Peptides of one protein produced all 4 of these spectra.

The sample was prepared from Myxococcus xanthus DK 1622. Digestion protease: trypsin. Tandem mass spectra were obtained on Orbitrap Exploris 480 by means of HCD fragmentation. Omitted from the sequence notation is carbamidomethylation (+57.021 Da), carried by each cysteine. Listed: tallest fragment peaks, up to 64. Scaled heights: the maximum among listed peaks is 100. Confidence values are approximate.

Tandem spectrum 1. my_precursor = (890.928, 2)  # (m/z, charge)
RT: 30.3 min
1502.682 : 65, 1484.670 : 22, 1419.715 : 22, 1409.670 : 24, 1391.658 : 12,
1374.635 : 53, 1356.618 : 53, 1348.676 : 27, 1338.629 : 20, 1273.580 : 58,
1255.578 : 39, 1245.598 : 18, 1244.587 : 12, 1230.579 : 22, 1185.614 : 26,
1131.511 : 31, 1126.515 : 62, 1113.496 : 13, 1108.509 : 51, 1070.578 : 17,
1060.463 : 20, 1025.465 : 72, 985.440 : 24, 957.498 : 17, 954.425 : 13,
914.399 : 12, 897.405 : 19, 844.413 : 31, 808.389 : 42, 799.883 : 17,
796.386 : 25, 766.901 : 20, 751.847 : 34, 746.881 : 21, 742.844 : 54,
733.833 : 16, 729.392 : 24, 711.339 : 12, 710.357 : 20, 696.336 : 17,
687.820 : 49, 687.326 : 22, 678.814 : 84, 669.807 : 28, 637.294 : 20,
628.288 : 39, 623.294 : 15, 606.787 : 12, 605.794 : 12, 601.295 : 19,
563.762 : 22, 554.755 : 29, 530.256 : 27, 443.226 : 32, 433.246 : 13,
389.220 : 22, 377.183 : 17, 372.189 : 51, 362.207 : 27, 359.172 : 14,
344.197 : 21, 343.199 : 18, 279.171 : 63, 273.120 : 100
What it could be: {"SGQVATDHTGATFTQLF": 0.99}
Fragment matches: b(3) = 273.120 | y(2) = 279.171 | int TQL = 343.199 | int FTQ-18 = 359.172 | b(4) = 372.189 | int FTQ = 377.183 | y(3)-18 = 389.220 | b(5) = 443.226 | b(12)-18^2+ = 554.755 | b(12)^2+ = 563.762 | b(13)-18^2+ = 628.288 | b(13)^2+ = 637.294 | b(14)-18^2+ = 678.814 | b(14)^2+ = 687.820 | y(13)-18^2+ = 696.336 | b(15)-18^2+ = 742.844 | b(15)^2+ = 751.847 | b(16)-17^2+ = 799.883 | b(16)^2+ = 808.389 | b(9) = 897.405 | b(10) = 954.425 | b(11) = 1025.465 | b(12)-18 = 1108.509 | b(12) = 1126.515 | b(13)-18 = 1255.578 | b(13) = 1273.580 | y(12) = 1338.629 | b(14)-18 = 1356.618 | b(14) = 1374.635 | y(13)-18 = 1391.658 | y(13) = 1409.670 | b(15)-18 = 1484.670 | b(15) = 1502.682

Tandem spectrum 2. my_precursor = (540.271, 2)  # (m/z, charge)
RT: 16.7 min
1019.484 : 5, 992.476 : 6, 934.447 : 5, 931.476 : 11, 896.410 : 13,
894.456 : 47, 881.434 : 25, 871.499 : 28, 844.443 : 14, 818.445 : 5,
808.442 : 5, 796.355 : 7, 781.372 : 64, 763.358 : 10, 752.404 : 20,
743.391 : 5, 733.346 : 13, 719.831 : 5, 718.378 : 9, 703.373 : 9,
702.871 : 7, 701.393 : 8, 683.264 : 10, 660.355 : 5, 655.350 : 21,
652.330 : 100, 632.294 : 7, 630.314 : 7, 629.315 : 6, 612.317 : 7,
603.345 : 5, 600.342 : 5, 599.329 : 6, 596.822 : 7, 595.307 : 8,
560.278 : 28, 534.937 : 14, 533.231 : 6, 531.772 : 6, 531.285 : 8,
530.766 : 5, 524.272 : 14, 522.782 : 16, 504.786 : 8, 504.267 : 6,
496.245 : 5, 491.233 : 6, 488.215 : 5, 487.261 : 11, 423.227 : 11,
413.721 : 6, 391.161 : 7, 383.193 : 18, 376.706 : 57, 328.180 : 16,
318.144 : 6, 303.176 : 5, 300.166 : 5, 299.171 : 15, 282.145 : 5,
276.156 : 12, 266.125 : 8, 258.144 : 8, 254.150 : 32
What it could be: {"ANLEGATFEK": 0.99}
Fragment matches: y(2)-18 = 258.144 | y(2) = 276.156 | b(3)-17 = 282.145 | b(3) = 299.171 | y(3) = 423.227 | y(9)-17^2+ = 496.245 | y(4) = 524.272 | y(5) = 595.307 | y(6) = 652.330 | y(7)-18 = 763.358 | y(7) = 781.372 | y(8) = 894.456

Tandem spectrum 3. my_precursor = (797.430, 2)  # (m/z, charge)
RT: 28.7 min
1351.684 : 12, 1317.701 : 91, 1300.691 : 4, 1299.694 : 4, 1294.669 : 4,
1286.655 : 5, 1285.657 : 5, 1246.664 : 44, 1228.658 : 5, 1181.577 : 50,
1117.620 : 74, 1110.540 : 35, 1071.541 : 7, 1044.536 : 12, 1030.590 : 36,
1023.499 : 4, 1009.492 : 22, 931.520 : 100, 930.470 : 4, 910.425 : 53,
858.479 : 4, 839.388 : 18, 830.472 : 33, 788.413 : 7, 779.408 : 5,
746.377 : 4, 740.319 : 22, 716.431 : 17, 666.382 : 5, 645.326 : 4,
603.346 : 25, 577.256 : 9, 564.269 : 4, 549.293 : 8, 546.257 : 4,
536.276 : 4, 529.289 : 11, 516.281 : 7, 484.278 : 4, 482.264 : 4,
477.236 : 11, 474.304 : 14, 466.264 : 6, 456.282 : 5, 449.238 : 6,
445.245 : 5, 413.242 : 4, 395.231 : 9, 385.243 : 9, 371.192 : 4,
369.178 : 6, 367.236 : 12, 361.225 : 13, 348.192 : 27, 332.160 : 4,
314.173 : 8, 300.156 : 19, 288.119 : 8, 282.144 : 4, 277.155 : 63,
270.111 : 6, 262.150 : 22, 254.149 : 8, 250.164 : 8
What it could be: {"YLAESVTNLELVSR": 0.99}
Fragment matches: y(2) = 262.150 | int AES-18 = 270.111 | b(2) = 277.155 | int AES = 288.119 | int LAE = 314.173 | b(3) = 348.192 | a(4) = 449.238 | y(8)^2+ = 466.264 | y(4) = 474.304 | b(4) = 477.236 | b(5)-18 = 546.257 | b(5) = 564.269 | y(5) = 603.346 | b(6)-18 = 645.326 | y(6) = 716.431 | b(7)-18 = 746.377 | y(7) = 830.472 | y(8) = 931.520 | y(9) = 1030.590 | y(10) = 1117.620 | y(11)-18 = 1228.658 | y(11) = 1246.664 | y(12)-18 = 1299.694 | y(12)-18 isotope = 1300.691 | y(12) = 1317.701

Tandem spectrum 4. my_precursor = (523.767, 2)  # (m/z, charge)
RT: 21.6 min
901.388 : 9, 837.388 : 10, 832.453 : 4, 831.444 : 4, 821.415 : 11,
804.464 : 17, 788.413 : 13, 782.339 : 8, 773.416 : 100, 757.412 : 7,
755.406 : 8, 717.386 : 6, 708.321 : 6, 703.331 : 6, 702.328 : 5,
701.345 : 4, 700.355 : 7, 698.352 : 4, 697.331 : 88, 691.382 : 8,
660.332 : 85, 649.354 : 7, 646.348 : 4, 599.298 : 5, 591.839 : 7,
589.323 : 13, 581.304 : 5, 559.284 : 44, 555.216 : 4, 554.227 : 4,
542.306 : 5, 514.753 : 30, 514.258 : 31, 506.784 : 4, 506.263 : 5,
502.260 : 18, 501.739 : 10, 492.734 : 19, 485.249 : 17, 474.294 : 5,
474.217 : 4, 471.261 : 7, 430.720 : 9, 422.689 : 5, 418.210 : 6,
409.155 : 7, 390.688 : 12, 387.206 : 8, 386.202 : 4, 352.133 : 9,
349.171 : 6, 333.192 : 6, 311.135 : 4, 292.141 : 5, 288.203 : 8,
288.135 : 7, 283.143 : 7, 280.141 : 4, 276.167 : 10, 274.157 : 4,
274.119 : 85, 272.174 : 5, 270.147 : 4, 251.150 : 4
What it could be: {"SWLTGPETR": 0.99}
Fragment matches: b(2) = 274.119 | y(2) = 276.167 | b(3) = 387.206 | y(4) = 502.260 | y(5) = 559.284 | y(6) = 660.332 | y(7)-18 = 755.406 | y(7) = 773.416

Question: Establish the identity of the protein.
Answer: Pentapeptide repeat protein (MXAN_5913, Q1CZX3).

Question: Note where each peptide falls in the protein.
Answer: SGQVATDHTGATFTQLF (38-54), ANLEGATFEK (103-112), YLAESVTNLELVSR (407-420), SWLTGPETR (428-436).

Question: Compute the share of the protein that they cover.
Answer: 50 of 502 residues; coverage 10%.